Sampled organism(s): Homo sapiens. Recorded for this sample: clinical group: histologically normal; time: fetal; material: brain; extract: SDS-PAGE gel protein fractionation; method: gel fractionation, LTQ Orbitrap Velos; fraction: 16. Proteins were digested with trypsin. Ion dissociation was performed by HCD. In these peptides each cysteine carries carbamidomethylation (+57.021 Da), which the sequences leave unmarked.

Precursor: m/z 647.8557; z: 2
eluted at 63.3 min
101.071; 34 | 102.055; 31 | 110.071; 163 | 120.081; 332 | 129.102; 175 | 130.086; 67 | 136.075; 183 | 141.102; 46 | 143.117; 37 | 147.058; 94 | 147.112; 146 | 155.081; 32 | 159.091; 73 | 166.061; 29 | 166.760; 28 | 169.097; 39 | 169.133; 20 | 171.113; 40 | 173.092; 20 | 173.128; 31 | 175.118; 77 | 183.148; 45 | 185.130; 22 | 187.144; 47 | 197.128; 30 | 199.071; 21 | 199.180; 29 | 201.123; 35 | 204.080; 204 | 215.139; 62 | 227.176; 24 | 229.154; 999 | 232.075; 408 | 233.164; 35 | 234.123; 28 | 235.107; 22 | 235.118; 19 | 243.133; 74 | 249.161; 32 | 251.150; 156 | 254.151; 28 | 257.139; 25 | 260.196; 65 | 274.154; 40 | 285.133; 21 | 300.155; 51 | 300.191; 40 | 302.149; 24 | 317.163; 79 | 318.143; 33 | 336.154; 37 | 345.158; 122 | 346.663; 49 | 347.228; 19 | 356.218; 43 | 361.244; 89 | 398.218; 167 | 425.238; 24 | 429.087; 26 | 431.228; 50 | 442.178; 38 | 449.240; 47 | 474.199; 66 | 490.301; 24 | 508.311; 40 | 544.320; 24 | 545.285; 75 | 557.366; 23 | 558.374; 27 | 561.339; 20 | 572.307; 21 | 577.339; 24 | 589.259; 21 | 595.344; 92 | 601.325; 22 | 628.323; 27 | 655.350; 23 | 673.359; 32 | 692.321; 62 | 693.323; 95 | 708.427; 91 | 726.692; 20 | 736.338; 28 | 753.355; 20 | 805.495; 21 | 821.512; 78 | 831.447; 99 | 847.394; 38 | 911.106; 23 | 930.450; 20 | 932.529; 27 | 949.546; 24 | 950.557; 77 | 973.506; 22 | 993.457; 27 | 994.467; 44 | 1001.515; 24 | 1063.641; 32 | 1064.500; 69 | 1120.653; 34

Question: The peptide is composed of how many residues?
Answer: It has 11 residues.

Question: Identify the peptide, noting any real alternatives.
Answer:
1. [+43.0058]-MGIEILSFTIK: secure

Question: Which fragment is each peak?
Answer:
  232.08 b2
  120.08 Imm-F
  204.08 a2
  129.10 y1-H2O
  147.11 y1
  345.16 b3
  147.06 a1
  595.34 y5
  708.43 y6
  361.24 y3
  317.16 a3
  821.51 y7
  950.56 y8
  130.09 y1-NH3
  474.20 b4
  260.20 y2
  300.16 int. GIE
  449.24 int. LSFT
  356.22 int. IEI
  508.31 y4
  336.15 int. SFT
  1120.65 y10
  318.14 int. SFT-H2O
  1063.64 y9
  102.06 Imm-E
  490.30 y4-H2O
  577.34 y5-H2O